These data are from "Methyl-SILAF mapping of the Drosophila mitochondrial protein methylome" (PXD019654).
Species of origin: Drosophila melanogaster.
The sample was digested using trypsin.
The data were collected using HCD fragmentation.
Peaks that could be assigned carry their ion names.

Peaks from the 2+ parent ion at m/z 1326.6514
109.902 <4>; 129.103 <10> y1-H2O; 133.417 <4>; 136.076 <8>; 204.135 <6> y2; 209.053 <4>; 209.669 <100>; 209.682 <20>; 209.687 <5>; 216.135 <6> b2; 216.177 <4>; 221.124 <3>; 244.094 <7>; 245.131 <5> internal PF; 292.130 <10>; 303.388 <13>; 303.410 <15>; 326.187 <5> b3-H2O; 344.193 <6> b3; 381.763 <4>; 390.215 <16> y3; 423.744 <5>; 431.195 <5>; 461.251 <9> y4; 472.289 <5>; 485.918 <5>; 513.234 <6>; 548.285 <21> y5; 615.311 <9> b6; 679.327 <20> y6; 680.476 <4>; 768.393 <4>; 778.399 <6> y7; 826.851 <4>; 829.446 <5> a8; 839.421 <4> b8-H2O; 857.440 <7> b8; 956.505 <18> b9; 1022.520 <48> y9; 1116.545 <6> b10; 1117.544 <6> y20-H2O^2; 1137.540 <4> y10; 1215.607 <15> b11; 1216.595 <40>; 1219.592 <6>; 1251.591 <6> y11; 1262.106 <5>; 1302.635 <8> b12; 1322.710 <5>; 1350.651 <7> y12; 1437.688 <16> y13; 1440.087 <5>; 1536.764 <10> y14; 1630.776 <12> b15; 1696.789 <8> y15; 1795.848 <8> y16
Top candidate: SKQGVDEIVC[+57.0215]VSVNDPFVMSAWGK, probability 0.99
Modified residues: carbamidomethylation on C10
Formula: C116H182N30O37S2
Matched intensity: 50%
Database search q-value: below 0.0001
Protein: Peroxiredoxin-5 (Prx5, Q960M4)
Residues: 96-119
Organism: Drosophila melanogaster
Stretches of unproven order: S1-K2, G4-D6, E7-I8, P16-F17, G23-K24